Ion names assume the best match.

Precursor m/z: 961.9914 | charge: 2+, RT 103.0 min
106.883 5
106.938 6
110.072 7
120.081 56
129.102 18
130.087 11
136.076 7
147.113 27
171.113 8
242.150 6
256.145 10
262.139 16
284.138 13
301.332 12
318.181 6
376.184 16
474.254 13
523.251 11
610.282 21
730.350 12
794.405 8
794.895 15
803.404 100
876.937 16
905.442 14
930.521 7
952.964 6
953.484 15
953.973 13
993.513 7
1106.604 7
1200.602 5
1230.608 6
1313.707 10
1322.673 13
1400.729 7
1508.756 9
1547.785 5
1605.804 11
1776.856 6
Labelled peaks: {"y1 +K": 147.113, "y2 +D": 262.139, "y3 +N": 376.184, "y4 +F": 523.251, "y5 +S": 610.282, "y8 +RNI": 993.513, "y9 +I": 1106.604, "y11 +SE": 1322.673, "y12 +W": 1508.756, "y13 +P": 1605.804, "y13^2+": 803.404, "y14^2+ +F": 876.937, "y15^2+ +G": 905.442, "b2 +IG": 171.113, "b3 +F": 318.181, "b10": 1200.602, "b11 +I": 1313.707, "b12 +S": 1400.729, "b13 +F": 1547.785, "b15 +ND": 1776.856, "y1-H2O": 129.102, "y1-NH3": 130.087, "y13-H2O^2+": 794.405, "y13-NH3^2+": 794.895, "parent-NH3^2+": 953.484, "int PW-CO": 256.145, "int PW": 284.138, "imm(F)": 120.081}
Matches:
1. IGFPWSEIRNISFNDK: confident
Elemental formula: C89H131N23O25 | Theoretical neutral mass: 1921.9686 Da | Explained intensity: 82% | Backbone bonds with an ion: 13 of 15 | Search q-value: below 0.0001 | Observed mass: 1921.968 Da

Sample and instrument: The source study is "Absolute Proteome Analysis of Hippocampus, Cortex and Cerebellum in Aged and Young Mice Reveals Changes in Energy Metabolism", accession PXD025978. Species sampled: Mus musculus. Sample details: strain: C57BL/10J; extract: SDS lysate, MED FASP LysC and trypsin digest. Proteins were subjected to digestion with trypsin. Mass spectrometer Q Exactive HF, fragmentation HCD.